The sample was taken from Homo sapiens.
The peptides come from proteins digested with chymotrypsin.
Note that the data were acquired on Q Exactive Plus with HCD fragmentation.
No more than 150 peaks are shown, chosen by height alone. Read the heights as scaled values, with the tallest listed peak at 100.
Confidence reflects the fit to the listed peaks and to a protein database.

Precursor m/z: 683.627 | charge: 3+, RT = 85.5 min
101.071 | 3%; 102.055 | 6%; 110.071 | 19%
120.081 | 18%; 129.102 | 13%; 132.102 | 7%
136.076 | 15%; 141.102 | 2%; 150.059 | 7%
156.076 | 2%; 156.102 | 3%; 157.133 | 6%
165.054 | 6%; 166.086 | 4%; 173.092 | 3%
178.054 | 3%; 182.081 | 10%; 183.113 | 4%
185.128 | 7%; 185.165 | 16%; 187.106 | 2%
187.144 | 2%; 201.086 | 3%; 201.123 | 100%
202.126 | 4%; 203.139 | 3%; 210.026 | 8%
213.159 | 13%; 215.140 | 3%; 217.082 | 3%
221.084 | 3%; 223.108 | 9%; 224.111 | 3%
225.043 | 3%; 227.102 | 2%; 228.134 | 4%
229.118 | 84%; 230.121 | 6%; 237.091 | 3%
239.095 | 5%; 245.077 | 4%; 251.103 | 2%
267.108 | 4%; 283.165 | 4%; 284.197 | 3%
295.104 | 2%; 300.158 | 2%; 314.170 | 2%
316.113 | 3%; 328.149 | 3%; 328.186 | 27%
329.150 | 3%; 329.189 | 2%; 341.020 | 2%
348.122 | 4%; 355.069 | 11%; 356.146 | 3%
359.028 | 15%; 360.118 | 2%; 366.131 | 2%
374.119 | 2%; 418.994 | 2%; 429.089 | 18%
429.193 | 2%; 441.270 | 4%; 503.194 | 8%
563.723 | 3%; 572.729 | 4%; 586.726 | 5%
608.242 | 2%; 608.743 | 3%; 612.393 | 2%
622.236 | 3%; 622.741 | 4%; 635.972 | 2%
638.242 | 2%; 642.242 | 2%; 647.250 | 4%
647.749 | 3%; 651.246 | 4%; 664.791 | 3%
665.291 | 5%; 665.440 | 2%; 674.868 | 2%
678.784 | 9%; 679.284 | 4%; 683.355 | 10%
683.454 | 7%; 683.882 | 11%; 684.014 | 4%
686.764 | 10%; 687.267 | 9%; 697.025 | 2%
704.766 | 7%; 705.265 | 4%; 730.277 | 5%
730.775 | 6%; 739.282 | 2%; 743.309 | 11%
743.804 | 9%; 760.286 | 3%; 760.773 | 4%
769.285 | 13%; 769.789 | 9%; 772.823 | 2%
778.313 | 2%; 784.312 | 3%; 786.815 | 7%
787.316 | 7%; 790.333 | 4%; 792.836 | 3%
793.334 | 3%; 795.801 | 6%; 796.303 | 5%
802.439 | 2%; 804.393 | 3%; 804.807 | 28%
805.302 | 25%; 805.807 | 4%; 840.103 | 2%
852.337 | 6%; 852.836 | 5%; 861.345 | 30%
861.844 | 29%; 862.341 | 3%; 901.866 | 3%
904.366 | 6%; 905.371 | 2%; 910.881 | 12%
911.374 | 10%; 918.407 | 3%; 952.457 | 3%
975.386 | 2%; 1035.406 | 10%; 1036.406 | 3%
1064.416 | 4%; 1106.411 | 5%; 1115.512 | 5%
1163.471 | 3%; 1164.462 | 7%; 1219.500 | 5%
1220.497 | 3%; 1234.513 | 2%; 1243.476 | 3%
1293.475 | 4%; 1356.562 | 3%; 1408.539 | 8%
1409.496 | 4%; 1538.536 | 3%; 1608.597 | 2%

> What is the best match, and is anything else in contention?
1) DLVLAEDEEMNRMHESM [0.99]

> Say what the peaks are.
  102.06 imm(E)
  110.07 imm(H)
  150.06 y(1)
  157.13 int. LA-CO
  173.09 int. AE-CO
  185.13 int. LA
  185.17 int. LV-CO
  201.09 int. AE
  201.12 a(2)
  202.13 a(2) M+1
  213.16 int. LV
  217.08 int. ES
  229.12 b(2)
  230.12 b(2) M+1
  237.09 y(2)
  245.08 int. ED
  267.11 int. HE
  284.20 int. VLA
  314.17 int. LAE
  316.11 int. AED
  328.19 b(3)
  329.19 b(3) M+1
  348.12 y(3)-H2O
  366.13 y(3)
  374.12 int. EDE
  441.27 b(4)
  503.19 y(4)
  638.24 y(10)-H2O²⁺
  647.25 y(10)²⁺
  647.75 y(10)²⁺ M+1
  704.77 y(11)²⁺
  705.27 y(11)²⁺ M+1
  760.29 y(12)-H2O²⁺
  760.77 y(12)-NH3²⁺
  769.29 y(12)²⁺
  769.79 y(12)²⁺ M+1
  790.33 y(6)
  795.80 y(13)-H2O²⁺
  796.30 y(13)-H2O²⁺ M+1
  804.81 y(13)²⁺
  805.30 y(13)²⁺ M+1
  805.81 y(13)²⁺ M+2
  852.34 y(14)-H2O²⁺
  852.84 y(14)-H2O²⁺ M+1
  861.35 y(14)²⁺
  861.84 y(14)²⁺ M+1
  862.34 y(14)²⁺ M+2
  901.87 y(15)-H2O²⁺
  904.37 y(7)
  905.37 y(7) M+1
  910.88 y(15)²⁺
  1035.41 y(8)
  1036.41 y(8) M+1
  1164.46 y(9)
  1293.48 y(10)
  1408.54 y(11)
  1608.60 y(13)

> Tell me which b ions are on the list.
b2, b3 and b4.

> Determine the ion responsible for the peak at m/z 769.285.
m/z: 769.285 | Ion: y(12)²⁺ | Description: the last 12 residues (EDEEMNRMHESM), charge 2+